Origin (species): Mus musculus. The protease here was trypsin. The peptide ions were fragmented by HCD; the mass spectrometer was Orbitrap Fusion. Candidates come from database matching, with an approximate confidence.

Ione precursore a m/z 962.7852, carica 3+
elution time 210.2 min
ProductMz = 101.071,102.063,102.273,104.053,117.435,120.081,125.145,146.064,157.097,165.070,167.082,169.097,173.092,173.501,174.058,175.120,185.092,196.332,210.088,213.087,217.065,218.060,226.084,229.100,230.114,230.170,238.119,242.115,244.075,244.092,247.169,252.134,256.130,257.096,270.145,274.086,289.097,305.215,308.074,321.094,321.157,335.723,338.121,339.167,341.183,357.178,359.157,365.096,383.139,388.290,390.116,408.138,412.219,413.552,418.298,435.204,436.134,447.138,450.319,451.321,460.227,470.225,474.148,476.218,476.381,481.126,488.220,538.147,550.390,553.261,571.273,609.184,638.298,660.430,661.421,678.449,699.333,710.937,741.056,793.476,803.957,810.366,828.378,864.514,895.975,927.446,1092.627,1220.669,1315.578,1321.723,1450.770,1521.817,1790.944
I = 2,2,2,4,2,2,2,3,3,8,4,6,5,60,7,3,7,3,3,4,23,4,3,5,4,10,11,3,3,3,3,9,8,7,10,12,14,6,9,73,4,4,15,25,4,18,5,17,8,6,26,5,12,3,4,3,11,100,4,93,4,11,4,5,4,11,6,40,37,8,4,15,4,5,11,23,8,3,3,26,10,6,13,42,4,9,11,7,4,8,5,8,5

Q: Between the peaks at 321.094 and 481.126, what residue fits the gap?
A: Here the gap is 160.032, a match for cysteine (C) with carbamidomethylation with its residue mass of 160.031.

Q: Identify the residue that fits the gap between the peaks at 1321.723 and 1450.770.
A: Subtraction gives 129.047, which matches the residue mass of glutamate (E) (129.043).

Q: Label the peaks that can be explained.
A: 101.071 [immonium Q] | 104.053 [immonium M] | 146.064 [a_1] | 174.058 [b_1] | 238.119 [internal APS-H2O] | 252.134 [internal PAT-H2O] | 256.130 [internal APS] | 257.096 [b_2-CH4SO] | 270.145 [internal PAT] | 289.097 [internal C(cam)GA] | 305.215 [cleaved tag] | 321.094 [b_2] | 339.167 [internal QEV-H2O] | 341.183 [internal PATA] | 357.178 [internal QEV] | 359.157 [internal ETQ] | 365.096 [internal M(ox)C(cam)G] | 436.134 [internal M(ox)C(cam)GA] | 451.321 [y_1] | 470.225 [internal PATAE] | 474.148 [b_4-CH4SO] | 481.126 [b_3] | 488.220 [internal PSATM] | 538.147 [b_4] | 550.390 [y_2] | 571.273 [internal PATAET] | 609.184 [b_5] | 661.421 [y_3-NH3] | 678.449 [y_3] | 793.476 [y_4] | 864.514 [y_5] | 895.975 [y_14 2+] | 1092.627 [y_7] | 1321.723 [y_9] | 1450.770 [y_10] | 1521.817 [y_11] | 1790.944 [y_14]

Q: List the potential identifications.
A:
#1 (ac)-MM(ox)C(cam)GAPSATMPATAETQEVADQVK(tmtpro) 85%
#2 (ac)-M(ox)MC(cam)GAPSATMPATAETQEVADQVK(tmtpro) 15%

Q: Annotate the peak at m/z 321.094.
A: m/z 321.094 is b_2: the first 2 residues (MM), charge 1+.

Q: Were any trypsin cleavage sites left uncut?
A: No missed sites.

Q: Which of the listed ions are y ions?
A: y1, y2, y3, y4, y5, y7, y9, y10, y11 and y14.

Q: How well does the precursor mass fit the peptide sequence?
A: The theoretical value, m/z 962.7819, yields a relative error of +3.4 ppm.